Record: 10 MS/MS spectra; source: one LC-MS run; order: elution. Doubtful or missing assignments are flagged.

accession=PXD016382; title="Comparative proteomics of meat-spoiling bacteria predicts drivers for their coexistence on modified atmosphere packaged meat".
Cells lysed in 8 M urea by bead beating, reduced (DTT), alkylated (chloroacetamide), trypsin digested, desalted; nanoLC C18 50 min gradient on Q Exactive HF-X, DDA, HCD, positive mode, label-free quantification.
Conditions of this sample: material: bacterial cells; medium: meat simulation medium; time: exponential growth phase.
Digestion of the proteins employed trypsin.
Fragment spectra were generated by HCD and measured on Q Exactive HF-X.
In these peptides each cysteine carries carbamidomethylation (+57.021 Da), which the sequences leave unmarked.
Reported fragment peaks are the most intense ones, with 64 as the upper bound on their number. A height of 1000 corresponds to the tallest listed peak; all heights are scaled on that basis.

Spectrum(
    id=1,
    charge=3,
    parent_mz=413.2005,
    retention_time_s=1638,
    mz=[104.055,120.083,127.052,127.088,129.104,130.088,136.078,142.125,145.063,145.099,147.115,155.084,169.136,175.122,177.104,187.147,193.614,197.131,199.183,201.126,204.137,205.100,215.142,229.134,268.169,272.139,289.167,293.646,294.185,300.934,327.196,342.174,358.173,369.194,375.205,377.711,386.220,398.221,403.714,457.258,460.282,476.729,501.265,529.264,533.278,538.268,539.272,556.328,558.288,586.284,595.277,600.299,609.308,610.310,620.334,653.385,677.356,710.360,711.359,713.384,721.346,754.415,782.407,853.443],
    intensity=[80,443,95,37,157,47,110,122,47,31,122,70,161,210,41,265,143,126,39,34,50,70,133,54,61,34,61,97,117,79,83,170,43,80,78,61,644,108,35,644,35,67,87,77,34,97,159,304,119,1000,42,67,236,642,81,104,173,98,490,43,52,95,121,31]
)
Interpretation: GDINDKAN[Deamidated]DFK (weak)
Peak identities:
mz,ion
120.08,Imm-F
130.09,y1-NH3+
145.06,a2+
147.12,y1+
294.19,y2+
476.73,y8++
595.28,y5+

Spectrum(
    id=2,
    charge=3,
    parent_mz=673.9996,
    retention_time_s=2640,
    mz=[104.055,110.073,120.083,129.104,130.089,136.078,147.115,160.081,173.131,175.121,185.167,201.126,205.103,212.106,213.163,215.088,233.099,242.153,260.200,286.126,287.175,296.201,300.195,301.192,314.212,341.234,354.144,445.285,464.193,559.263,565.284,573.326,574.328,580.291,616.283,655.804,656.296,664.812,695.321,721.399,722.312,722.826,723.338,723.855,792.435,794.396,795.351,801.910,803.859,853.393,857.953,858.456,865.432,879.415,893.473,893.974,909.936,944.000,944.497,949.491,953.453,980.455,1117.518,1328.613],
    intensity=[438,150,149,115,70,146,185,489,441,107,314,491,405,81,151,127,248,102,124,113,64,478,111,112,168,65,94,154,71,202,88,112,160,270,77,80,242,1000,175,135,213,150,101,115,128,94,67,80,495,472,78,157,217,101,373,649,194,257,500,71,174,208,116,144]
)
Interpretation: LSIVYDPNHDAVDQYNR at M+1 (very strong)
Calculated mass: 2017.9494 Da
Peak identities:
mz,ion
110.07,Imm-H
136.08,Imm-Y
173.13,a2+
175.12,y1+
185.17,internal IV-CO
201.13,b2+
212.11,internal PN
213.16,internal IV
296.20,b3-H2O+
300.20,internal SIV
314.21,b3+
464.19,internal DPNH
559.26,y9++
580.29,y4+
616.28,y10++
655.80,y11-H2O++
656.30,y11-NH3++
664.81,y11++
695.32,y5+
794.40,y6+
795.35,y13-NH3++
803.86,y13++
853.39,y14++
865.43,y7+
909.94,y15++
953.45,y16++
980.46,y8+
1117.52,y9+
1328.61,y11+

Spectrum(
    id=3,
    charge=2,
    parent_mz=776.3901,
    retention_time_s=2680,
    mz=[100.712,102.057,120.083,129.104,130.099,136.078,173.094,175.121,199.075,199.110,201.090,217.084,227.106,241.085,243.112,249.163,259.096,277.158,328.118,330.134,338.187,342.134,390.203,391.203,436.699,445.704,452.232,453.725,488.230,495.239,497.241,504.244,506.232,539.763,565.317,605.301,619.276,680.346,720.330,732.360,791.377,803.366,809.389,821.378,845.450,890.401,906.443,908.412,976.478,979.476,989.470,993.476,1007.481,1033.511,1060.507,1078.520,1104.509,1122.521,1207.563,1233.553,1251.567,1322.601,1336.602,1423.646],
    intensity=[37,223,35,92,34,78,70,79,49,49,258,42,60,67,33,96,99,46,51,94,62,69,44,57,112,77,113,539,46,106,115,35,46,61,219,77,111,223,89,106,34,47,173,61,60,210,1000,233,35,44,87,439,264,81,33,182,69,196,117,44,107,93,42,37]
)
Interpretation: LYNQGMILGGN[Deamidated]NEK (moderate)
Peak identities:
mz,ion
102.06,Imm-E
129.10,y1-H2O+
136.08,Imm-Y
249.16,a2+
277.16,b2+
390.20,y3+
391.20,b3+
619.28,y6+
732.36,y7+
845.45,y8+
1033.51,y10+

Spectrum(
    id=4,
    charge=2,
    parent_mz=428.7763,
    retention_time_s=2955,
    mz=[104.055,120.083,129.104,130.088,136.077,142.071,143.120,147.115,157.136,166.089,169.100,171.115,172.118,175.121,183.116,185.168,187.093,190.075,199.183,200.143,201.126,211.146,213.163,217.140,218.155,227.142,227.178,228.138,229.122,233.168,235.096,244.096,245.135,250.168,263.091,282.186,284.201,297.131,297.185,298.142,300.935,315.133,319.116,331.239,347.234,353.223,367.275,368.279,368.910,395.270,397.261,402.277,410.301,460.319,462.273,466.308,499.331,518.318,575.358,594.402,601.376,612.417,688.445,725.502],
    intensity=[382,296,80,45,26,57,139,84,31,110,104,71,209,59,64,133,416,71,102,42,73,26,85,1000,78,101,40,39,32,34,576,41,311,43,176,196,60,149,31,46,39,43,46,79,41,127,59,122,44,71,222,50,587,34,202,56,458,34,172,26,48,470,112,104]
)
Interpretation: MILPAIAK (very strong)
Calculated mass: 855.5252 Da
Peak identities:
mz,ion
104.06,Imm-M
129.10,y1-H2O+
130.09,y1-NH3+
147.12,y1+
200.14,y2-H2O+
201.13,y2-NH3+
217.14,a2+
218.16,y2+
245.14,b2+
250.17,y5++
282.19,internal LPA
331.24,y3+
353.22,internal PAIA
395.27,internal ILPA
402.28,y4+
499.33,y5+
612.42,y6+
725.50,y7+

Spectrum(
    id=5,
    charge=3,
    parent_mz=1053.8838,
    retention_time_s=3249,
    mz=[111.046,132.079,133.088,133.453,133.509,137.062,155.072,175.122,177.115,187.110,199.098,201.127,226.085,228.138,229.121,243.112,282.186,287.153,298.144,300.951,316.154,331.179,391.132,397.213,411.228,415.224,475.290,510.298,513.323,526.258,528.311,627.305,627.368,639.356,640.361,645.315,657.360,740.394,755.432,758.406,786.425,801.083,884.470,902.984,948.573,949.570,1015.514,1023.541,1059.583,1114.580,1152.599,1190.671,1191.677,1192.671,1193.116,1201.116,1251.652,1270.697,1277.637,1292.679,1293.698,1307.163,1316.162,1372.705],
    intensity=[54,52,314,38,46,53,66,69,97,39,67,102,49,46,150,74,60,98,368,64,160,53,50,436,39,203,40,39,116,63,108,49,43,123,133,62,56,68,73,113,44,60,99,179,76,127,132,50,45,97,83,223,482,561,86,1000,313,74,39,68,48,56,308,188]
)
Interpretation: DLSVIETPPANRYPVQTYVMEQNPGAIR at M+1 (very strong)
Calculated mass: 3157.5866 Da
Peak identities:
mz,ion
175.12,y1+
187.11,internal SV
201.13,a2+
228.14,internal VQ
229.12,b2+
243.11,internal QN
298.14,b3-H2O+
316.15,b3+
397.21,b4-H2O+
415.22,b4+
510.30,b5-H2O+
513.32,y5+
528.31,b5+
627.37,y6+
657.36,b6+
740.39,b7-H2O+
755.43,y7+
758.41,b7+
884.47,y8+
1015.51,y9+
1023.54,b10+
1114.58,y10+
1152.60,y20++
1201.12,y21++
1251.65,y22++
1277.64,y11+
1293.70,b12+
1307.16,y23-H2O++
1316.16,y23++
1372.71,y24++

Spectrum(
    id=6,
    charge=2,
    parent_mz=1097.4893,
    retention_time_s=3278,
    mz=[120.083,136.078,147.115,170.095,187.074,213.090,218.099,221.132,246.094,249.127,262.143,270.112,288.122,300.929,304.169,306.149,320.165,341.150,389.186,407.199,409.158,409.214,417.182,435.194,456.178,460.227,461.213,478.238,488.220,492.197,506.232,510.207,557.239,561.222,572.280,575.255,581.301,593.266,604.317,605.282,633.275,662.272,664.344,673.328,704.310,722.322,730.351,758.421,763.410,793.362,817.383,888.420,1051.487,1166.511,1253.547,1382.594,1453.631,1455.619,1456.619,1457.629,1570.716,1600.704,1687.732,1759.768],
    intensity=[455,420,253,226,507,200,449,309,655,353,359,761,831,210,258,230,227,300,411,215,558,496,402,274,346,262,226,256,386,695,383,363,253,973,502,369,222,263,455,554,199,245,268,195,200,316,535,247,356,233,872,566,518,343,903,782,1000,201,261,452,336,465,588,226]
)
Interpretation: GETFASFAESDYASGTYFDK at M+1 (very strong)
Calculated mass: 2191.9222 Da
Peak identities:
mz,ion
120.08,Imm-F
136.08,Imm-Y
147.12,y1+
187.07,b2+
221.13,internal TF-CO
249.13,internal TF
262.14,y2+
270.11,b3-H2O+
288.12,b3+
306.15,internal FAS
320.17,internal TFA
407.20,a4+
409.21,y3+
417.18,b4-H2O+
435.19,b4+
478.24,a5+
488.22,b5-H2O+
506.23,b5+
572.28,y4+
575.26,b6-H2O+
593.27,b6+
673.33,y5+
722.32,b7-H2O+
730.35,y6+
793.36,b8-H2O+
817.38,y7+
888.42,y8+
1051.49,y9+
1166.51,y10+
1253.55,y11+
1382.59,y12+
1453.63,y13+
1600.70,y14+
1687.73,y15+

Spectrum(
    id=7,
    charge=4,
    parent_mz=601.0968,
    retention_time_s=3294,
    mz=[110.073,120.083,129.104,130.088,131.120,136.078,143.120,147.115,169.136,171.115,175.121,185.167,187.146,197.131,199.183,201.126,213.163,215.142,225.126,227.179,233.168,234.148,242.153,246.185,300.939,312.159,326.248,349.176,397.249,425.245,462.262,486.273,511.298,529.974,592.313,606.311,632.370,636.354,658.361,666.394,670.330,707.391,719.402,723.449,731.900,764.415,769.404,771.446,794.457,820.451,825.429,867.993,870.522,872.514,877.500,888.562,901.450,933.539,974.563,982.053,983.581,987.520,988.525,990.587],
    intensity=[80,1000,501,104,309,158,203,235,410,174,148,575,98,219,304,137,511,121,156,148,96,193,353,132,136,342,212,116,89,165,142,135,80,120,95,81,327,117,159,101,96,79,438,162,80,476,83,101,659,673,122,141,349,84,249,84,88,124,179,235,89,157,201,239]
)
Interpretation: IQPVDLFPQTHHVESVTLLVK at M+1 (strong)
Calculated mass: 2399.3213 Da
Peak identities:
mz,ion
110.07,Imm-H
120.08,Imm-F
129.10,y1-H2O+
130.09,y1-NH3+
147.12,y1+
225.13,b2-NH3+
242.15,b2+
246.19,y2+
312.16,internal PVD
326.25,internal LLV
425.25,internal PVDL
529.97,y14+++
666.39,b6+
794.46,y14++
867.99,y15++
982.05,y17++

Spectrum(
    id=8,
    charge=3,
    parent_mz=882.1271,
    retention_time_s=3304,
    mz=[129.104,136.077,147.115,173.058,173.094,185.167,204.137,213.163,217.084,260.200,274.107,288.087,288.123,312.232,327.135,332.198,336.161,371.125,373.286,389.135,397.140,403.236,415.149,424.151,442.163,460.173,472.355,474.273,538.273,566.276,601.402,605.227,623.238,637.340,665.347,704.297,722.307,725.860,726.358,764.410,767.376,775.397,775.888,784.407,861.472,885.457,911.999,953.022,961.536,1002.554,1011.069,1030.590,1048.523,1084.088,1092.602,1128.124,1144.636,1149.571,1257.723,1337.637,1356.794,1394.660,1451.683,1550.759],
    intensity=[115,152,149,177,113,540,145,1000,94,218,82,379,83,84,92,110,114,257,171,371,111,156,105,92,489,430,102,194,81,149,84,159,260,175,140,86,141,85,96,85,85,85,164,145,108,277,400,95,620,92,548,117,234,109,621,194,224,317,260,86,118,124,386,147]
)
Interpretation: DGDTAYVVTNNHVINGSDAVEVILK at M+1 (very strong)
Calculated mass: 2642.3188 Da
Peak identities:
mz,ion
129.10,y1-H2O+
136.08,Imm-Y
147.12,y1+
173.06,b2+
173.09,internal TA
185.17,internal VI-CO
213.16,internal VI
217.08,internal DT
260.20,y2+
274.11,internal GDT
288.09,b3+
288.12,internal DTA
336.16,internal TAY
371.13,b4-H2O+
373.29,y3+
389.14,b4+
442.16,b5-H2O+
460.17,b5+
472.36,y4+
601.40,y5+
605.23,b6-H2O+
623.24,b6+
704.30,b7-H2O+
722.31,b7+
861.47,y16++
912.00,y17++
953.02,y18-NH3++
961.54,y18++
1002.55,y19-NH3++
1011.07,y19++
1030.59,y10+
1084.09,y20-NH3++
1092.60,y20++
1128.12,y21++
1144.64,y11+
1257.72,y12+
1356.79,y13+

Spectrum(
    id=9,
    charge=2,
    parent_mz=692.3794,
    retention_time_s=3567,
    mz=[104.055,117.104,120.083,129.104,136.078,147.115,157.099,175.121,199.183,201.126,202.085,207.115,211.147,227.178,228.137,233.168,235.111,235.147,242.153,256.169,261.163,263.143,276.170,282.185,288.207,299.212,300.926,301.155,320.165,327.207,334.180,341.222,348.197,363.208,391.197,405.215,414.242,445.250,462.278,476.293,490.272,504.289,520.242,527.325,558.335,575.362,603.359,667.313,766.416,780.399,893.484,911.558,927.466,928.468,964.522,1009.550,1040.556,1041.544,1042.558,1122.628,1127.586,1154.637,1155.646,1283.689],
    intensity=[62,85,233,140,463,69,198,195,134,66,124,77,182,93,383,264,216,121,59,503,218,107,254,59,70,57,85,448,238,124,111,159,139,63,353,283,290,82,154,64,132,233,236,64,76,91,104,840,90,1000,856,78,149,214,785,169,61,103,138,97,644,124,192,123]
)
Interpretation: VGVYALIFDETR at M+1 (very strong)
Calculated mass: 1381.7242 Da
Peak identities:
mz,ion
120.08,Imm-F
129.10,a2+
136.08,Imm-Y
157.10,b2+
175.12,y1+
199.18,internal LI-CO
207.12,internal YA-CO
227.18,internal LI
233.17,internal IF-CO
235.11,internal YA
235.15,internal VY-CO
256.17,b3+
261.16,internal IF
263.14,internal VY
276.17,y2+
320.17,internal GVY
334.18,internal VYA
348.20,internal YAL
405.22,y3+
462.28,a5+
490.27,b5+
520.24,y4+
575.36,a6+
603.36,b6+
667.31,y5+
780.40,y6+
893.48,y7+
964.52,y8+
1127.59,y9+
1283.69,y11+

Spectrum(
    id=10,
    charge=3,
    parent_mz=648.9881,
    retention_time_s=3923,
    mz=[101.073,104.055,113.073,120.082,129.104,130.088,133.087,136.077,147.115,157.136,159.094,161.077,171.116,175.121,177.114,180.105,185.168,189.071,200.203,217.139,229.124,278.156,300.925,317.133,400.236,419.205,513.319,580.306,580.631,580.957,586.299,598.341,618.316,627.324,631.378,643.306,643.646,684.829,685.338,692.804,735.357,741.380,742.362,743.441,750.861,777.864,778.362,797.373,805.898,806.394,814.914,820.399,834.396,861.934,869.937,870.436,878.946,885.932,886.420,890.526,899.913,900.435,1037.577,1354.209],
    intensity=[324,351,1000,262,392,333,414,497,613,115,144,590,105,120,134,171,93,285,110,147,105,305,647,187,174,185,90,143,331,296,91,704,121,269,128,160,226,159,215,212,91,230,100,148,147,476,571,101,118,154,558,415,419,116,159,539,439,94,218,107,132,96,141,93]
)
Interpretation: GMQFLDLIQEGNIGLMK and a calcium ion in place of two protons (+37.947 Da), position not fixed by the fragments (very weak); else GMQFLDLIQEGNLGLMK with a calcium ion in place of two protons (+37.947 Da); the site is not settled (very weak)
I/L variants: identical fragment masses.
Peak identities (first sequence):
mz,ion
101.07,Imm-Q
104.06,Imm-M
120.08,Imm-F
129.10,y1-H2O+
130.09,y1-NH3+
147.12,y1+
161.08,a2+
189.07,b2+
278.16,y2+
317.13,b3+
586.30,y15+++
618.32,y11-H2O++
627.32,y11++
643.31,parent-NH3+++
643.65,parent-NH3+++ iso1
741.38,y13++
806.39,y14-NH3++
814.91,y14++
869.94,y15-H2O++
870.44,y15-NH3++
878.95,y15++